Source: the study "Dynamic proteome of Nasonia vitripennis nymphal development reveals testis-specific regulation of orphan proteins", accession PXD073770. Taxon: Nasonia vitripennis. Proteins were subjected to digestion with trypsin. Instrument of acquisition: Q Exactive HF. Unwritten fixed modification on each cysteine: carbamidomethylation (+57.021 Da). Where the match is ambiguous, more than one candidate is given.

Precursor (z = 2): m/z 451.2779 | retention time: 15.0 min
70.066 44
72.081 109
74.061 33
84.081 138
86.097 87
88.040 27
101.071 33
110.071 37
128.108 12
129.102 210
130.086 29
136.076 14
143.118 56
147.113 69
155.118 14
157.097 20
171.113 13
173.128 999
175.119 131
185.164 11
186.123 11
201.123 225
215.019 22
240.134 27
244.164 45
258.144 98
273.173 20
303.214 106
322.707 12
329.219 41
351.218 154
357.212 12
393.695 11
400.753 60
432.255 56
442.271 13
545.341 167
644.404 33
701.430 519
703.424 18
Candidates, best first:
1) TVGVIEKR | 99%
PTMs: none
Theoretical neutral mass: 900.5393 Da
From protein: Rab proteins geranylgeranyltransferase component A (100116455, A0A7M7G2A1)
Residues: 215-222
Precursor neutral mass: 900.541 Da
Residues the ladder does not order: none
Peak assignments:
y1 +R	175.119
y2 +K	303.214
y3 +E	432.255
y4 +I	545.341
y4++	273.173
y5 +V	644.404
y5++	322.707
y6 +G	701.430
y6++	351.218
y7++ +V	400.753
b2 +TV	201.123
b3 +G	258.144
b4 +V	357.212
b3-H2O	240.134
a1	74.061
a2	173.128
a4	329.219
parent-H2O++	442.271
internal VG-CO	129.102
internal VG	157.097
V immonium	72.081
K-NH3 immonium	84.081
L/I immonium	86.097